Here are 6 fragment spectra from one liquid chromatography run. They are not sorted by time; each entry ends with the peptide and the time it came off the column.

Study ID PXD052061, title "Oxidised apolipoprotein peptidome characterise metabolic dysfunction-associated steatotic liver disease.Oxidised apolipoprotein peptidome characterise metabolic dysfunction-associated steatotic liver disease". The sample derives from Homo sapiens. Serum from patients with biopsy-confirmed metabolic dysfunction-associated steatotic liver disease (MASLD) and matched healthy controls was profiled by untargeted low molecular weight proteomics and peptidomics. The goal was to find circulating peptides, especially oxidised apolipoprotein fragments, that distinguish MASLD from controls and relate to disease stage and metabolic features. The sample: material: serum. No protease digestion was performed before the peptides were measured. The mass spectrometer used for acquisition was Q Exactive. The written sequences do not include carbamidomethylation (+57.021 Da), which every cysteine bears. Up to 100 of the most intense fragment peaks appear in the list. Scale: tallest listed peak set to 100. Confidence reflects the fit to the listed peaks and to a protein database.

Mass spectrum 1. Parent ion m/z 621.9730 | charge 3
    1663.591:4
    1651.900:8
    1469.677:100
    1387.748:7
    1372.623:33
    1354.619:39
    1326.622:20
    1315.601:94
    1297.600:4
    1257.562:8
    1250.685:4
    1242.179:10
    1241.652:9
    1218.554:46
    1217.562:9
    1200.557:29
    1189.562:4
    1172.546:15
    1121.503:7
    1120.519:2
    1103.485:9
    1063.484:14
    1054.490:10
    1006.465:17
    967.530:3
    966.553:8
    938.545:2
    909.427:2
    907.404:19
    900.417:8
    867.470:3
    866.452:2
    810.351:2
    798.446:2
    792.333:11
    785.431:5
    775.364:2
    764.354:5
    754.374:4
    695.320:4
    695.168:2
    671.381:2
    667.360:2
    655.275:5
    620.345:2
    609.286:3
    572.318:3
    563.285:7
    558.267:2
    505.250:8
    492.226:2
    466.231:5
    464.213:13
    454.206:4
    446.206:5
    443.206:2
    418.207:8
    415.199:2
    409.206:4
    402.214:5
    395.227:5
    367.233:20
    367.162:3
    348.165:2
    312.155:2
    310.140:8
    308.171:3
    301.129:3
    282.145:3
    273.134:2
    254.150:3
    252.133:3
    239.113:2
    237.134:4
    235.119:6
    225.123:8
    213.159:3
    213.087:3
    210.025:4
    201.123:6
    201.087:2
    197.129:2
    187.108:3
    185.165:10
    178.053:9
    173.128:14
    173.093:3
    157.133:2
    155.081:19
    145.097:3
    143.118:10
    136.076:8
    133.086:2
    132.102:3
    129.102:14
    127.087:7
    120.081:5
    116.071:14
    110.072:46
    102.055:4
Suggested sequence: (pyro)-QLGLPGPPDVPDHAAYHP
Est. probability: 0.99
Peak identities: 110.072 (imm H), 116.071 (y1), 127.087 (internal PG-CO), 136.076 (imm Y), 155.081 (internal PG), 197.129 (a2), 213.087 (internal PD), 225.123 (b2), 235.119 (y2-H2O), 252.133 (internal PGP), 254.150 (a3), 273.134 (internal YH-CO), 282.145 (b3), 301.129 (internal YH), 310.140 (internal PPD), 312.155 (internal PDV), 348.165 (y6^2), 367.162 (internal GPPD), 367.233 (a4), 395.227 (b4), 409.206 (internal PPDV), 443.206 (internal HAAY), 454.206 (y8^2), 464.213 (internal PGPPD), 558.267 (y5), 563.285 (internal PGPPDV), 695.320 (y6), 792.333 (y7-H2O), 810.351 (y7), 907.404 (y8), 1006.465 (y9), 1103.485 (y10-H2O), 1121.503 (y10), 1218.554 (y11), 1297.600 (y12-H2O), 1315.601 (y12), 1354.619 (y13-H2O), 1372.623 (y13), 1469.677 (y14)
tR = 42.4 min

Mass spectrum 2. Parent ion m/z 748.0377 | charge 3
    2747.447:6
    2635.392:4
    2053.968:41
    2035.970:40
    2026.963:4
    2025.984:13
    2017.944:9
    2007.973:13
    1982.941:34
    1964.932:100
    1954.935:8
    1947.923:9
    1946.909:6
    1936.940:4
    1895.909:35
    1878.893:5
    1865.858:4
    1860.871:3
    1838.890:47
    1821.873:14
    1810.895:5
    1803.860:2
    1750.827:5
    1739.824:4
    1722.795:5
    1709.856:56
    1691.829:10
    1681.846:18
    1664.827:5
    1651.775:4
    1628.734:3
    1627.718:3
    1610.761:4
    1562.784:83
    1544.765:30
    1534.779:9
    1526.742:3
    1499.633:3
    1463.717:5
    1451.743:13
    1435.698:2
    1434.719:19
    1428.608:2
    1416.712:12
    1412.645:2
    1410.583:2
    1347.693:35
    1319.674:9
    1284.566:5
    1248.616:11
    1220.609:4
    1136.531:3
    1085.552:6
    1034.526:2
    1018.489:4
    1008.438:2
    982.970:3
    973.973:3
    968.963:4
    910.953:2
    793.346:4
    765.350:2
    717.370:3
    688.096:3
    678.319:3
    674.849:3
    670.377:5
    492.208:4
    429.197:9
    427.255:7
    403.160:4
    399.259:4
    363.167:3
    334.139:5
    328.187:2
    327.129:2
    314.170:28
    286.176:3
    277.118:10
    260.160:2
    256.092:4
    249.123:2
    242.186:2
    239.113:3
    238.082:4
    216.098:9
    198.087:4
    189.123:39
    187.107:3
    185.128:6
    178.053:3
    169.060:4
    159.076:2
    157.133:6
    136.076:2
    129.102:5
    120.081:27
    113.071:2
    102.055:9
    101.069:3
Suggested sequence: VDVLKDSGRDYVSQFEGSALG
Est. probability: 0.99
Peak identities: 101.069 (imm Q), 102.055 (imm E), 120.081 (imm F), 136.076 (imm Y), 157.133 (internal AL-CO), 159.076 (internal SA), 185.128 (internal AL), 187.107 (a2), 189.123 (y2), 198.087 (internal SQ-H2O), 216.098 (internal SQ), 242.186 (internal LK), 249.123 (internal FE-CO), 260.160 (y3), 277.118 (internal FE), 286.176 (a3), 314.170 (b3), 328.187 (internal DVL), 334.139 (internal FEG), 363.167 (internal SQF), 399.259 (a4), 427.255 (b4), 492.208 (internal SQFE), 670.377 (b6), 982.970 (b18-H2O^2), 1018.489 (b19-H2O^2), 1085.552 (b10), 1248.616 (b11), 1347.693 (b12), 1416.712 (b13-H2O), 1434.719 (b13), 1534.779 (a14), 1544.765 (b14-H2O), 1562.784 (b14), 1681.846 (a15), 1691.829 (b15-H2O), 1709.856 (b15), 1810.895 (a16), 1821.873 (b16-NH3), 1838.890 (b16), 1878.893 (b17-NH3), 1895.909 (b17), 1954.935 (a18), 1964.932 (b18-H2O), 1982.941 (b18), 2025.984 (a19), 2035.970 (b19-H2O), 2053.968 (b19)
tR = 40.8 min

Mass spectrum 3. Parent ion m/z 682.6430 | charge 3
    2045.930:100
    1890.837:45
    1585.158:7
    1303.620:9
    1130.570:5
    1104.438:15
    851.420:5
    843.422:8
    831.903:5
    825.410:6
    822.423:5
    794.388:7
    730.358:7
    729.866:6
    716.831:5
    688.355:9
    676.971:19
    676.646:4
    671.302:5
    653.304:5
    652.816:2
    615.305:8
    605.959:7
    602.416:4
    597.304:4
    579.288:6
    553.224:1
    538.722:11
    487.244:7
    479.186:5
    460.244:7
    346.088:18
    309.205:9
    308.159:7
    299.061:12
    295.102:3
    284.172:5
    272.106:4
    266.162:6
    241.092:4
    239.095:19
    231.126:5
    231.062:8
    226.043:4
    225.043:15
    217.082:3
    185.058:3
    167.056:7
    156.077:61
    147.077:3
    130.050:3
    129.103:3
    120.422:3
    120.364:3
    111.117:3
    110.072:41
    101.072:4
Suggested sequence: DDDLEHQGGHVLDHGHKH
Est. probability: 0.99
Peak identities: 101.072 (imm Q), 110.072 (imm H), 156.077 (y1), 231.062 (b2), 266.162 (y2-H2O), 284.172 (y2), 308.159 (y5^2), 346.088 (b3), 460.244 (y4-H2O), 597.304 (y11^2), 605.959 (y16^3), 615.305 (y5), 652.816 (y12-NH3^2), 676.646 (prec-H2O^3), 676.971 (prec-NH3^3), 729.866 (y13^2), 794.388 (y14^2), 825.410 (y7-H2O), 843.422 (y7), 1104.438 (b10), 1890.837 (b17), 2045.930 (prec)
tR = 28.3 min

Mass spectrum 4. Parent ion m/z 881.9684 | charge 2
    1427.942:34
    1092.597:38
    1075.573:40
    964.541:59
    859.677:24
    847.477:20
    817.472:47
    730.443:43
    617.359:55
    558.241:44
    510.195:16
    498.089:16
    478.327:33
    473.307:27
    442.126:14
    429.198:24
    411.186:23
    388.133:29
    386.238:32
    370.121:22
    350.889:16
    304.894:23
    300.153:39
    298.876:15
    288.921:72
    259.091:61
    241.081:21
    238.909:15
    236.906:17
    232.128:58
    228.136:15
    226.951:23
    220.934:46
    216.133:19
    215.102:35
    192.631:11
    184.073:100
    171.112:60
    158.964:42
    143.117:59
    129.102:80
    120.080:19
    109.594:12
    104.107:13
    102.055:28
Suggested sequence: GLEEELQFSLGSKINV
Est. probability: 0.99
Peak identities: 102.055 (imm E), 120.080 (imm F), 143.117 (a2), 171.112 (b2), 215.102 (y2-NH3), 216.133 (internal SK), 232.128 (y2), 241.081 (internal EE-H2O), 259.091 (internal EE), 300.153 (b3), 370.121 (internal EEE-H2O), 386.238 (internal LGSK), 388.133 (internal EEE), 411.186 (b4-H2O), 429.198 (b4), 473.307 (y4), 558.241 (b5), 617.359 (y6), 730.443 (y7), 817.472 (y8), 964.541 (y9), 1075.573 (y10-NH3), 1092.597 (y10)
tR = 84.8 min

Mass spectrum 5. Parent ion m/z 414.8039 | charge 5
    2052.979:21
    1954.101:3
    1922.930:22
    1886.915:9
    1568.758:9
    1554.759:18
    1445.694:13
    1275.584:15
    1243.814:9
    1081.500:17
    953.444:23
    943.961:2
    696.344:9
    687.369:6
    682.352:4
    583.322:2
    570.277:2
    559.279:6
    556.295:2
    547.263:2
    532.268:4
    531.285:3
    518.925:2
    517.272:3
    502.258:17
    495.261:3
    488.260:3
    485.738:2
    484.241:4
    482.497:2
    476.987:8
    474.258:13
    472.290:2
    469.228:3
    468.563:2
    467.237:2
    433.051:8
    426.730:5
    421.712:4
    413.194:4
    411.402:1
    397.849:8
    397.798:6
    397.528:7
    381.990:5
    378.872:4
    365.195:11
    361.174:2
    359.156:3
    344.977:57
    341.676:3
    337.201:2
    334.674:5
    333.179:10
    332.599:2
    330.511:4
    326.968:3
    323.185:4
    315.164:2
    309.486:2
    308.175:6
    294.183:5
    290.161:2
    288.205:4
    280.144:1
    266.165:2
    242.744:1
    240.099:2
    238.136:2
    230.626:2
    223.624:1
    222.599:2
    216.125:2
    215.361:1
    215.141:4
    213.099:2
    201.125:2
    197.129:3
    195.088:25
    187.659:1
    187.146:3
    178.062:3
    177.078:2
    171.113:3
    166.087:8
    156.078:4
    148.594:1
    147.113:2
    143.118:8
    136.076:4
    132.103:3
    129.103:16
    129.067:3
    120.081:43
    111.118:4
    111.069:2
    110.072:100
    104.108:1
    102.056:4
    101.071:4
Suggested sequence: HGLGHGHEQQHGLGHGHKF
Est. probability: 0.99
Peak identities: 101.071 (imm Q), 102.056 (imm E), 110.072 (imm H), 120.081 (imm F), 143.118 (internal GL-CO), 166.087 (y1), 171.113 (internal GL), 177.078 (b2-H2O), 195.088 (b2), 216.125 (y3^2), 266.165 (internal HK), 280.144 (b6^2), 290.161 (b3-H2O), 294.183 (y2), 308.175 (b3), 323.185 (internal GHK), 330.511 (y9^3), 337.201 (a4), 341.676 (y6^2), 361.174 (b10^3), 365.195 (b4), 411.402 (prec-NH3^5), 413.194 (b8^2), 426.730 (y8^2), 474.258 (a5), 484.241 (b5-H2O), 488.260 (y4), 495.261 (y9^2), 502.258 (b5), 531.285 (a6), 547.263 (b16^3), 559.279 (b6), 682.352 (y6), 696.344 (b7), 943.961 (b18-H2O^2), 953.444 (b9), 1081.500 (b10), 1275.584 (b12), 1445.694 (b14), 1568.758 (y14), 1886.915 (b18-H2O)
tR = 31.0 min

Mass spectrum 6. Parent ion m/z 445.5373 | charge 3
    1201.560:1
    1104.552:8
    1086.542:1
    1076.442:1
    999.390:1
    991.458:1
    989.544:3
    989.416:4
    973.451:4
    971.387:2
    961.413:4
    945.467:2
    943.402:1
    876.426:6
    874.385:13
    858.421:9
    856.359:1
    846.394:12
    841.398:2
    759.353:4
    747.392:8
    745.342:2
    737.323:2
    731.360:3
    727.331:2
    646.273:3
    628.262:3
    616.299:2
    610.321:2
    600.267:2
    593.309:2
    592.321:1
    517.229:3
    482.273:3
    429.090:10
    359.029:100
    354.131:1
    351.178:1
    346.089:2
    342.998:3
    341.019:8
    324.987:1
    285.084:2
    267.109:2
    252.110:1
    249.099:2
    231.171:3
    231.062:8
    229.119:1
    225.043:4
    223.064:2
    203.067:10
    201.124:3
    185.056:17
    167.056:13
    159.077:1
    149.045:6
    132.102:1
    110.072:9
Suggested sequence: DDDLEHQGGHVL
Est. probability: 0.99
Peak identities: 110.072 (imm H), 132.102 (y1), 203.067 (a2), 231.062 (b2), 231.171 (y2), 252.110 (internal GGH), 346.089 (b3), 351.178 (internal GGHV), 482.273 (y5), 593.309 (y6-NH3), 747.392 (y7), 858.421 (y8-H2O), 1086.542 (y10-H2O), 1104.552 (y10), 1201.560 (y11-H2O)
tR = 30.7 min